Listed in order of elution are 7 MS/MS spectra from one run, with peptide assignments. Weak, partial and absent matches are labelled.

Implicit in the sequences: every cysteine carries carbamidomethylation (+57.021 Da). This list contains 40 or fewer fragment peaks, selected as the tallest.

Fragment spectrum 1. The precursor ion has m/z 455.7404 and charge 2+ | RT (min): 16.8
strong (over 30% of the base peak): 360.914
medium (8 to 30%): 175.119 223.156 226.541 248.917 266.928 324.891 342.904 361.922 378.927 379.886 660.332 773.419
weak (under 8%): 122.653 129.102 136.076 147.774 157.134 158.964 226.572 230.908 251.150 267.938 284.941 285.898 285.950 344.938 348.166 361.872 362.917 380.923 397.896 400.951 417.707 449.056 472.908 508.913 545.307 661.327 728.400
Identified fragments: no assignments
Possible peptides: unknown
Observed mass: 909.466 Da

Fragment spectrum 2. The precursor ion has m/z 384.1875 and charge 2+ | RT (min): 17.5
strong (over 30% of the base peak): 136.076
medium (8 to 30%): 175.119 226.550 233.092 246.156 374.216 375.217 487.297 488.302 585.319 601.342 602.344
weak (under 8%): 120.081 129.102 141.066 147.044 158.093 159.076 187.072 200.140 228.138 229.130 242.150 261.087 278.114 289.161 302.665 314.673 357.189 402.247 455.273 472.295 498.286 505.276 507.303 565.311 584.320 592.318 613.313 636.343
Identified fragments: no assignments
Possible peptides: unassigned
Observed mass: 766.360 Da

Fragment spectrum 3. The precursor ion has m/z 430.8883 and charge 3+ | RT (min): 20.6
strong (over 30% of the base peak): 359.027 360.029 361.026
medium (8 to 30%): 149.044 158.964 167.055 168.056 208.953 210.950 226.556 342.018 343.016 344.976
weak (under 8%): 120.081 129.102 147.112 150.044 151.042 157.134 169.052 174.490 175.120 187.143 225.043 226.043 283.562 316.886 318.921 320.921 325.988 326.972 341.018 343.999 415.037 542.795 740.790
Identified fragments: no assignments
Possible peptides: no peptide assigned
Observed mass: 1289.643 Da

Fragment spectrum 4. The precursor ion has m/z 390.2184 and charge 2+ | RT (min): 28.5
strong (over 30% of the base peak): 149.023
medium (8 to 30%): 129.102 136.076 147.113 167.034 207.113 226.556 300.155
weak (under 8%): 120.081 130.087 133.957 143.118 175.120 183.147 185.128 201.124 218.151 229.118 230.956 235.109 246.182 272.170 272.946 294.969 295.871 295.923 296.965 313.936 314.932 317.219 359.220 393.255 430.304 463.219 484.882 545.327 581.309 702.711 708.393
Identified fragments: 129.102 (y1-H2O+); 130.087 (y1-NH3+); 136.076 (imm Y); 147.113 (y1+); 207.113 (a2+); 235.109 (b2+); 246.182 (y2+); 300.155 (int DLA); 317.219 (y3+); 430.304 (y4+); 463.219 (b4+); 545.327 (y5+); 708.393 (y6+)
Possible peptides: {"AYDLAVK": 0.95}
Mods: none; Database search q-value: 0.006; Observed mass: 778.422 Da

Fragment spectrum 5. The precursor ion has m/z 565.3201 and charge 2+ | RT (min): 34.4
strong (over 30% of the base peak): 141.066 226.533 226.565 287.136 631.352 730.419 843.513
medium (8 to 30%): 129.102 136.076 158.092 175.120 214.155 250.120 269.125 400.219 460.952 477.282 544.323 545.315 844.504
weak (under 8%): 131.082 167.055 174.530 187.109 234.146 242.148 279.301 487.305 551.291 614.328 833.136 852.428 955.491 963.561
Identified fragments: 158.092 (y1-NH3+); 175.120 (y1+); 269.125 (b3-H2O+); 287.136 (b3+); 400.219 (b4+); 730.419 (y6+); 843.513 (y7+)
Possible peptides: {"NTAIEKALNR": 0.55}
Observed mass: 1128.626 Da

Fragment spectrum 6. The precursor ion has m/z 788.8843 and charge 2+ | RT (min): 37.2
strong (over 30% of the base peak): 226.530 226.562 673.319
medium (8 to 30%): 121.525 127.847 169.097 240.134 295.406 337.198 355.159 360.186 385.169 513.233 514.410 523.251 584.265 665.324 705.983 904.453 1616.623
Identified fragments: no assignments
Possible peptides: unknown
Observed mass: 1575.754 Da

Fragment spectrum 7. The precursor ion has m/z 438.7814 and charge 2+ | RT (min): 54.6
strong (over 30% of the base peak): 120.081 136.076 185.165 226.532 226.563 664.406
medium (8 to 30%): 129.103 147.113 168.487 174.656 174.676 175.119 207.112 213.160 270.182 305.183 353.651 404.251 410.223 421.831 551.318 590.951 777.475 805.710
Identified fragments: 120.081 (imm F); 129.103 (y1-H2O+); 147.113 (y1+); 185.165 (a2+); 213.160 (b2+); 305.183 (y3+); 404.251 (y4+); 551.318 (y5+); 664.406 (y6+)
Possible peptides: {"VLIFVGTK": 0.98}
Mods: none; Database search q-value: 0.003; Observed mass: 875.548 Da

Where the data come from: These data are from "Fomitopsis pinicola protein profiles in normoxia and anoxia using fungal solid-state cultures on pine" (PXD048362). Sample: Fomitopsis pinicola. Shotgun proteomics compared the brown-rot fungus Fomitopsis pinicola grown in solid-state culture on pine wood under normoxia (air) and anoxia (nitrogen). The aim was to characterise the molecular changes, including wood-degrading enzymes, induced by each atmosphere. The proteins had been digested by trypsin. The instrument in this experiment was Orbitrap Exploris 480.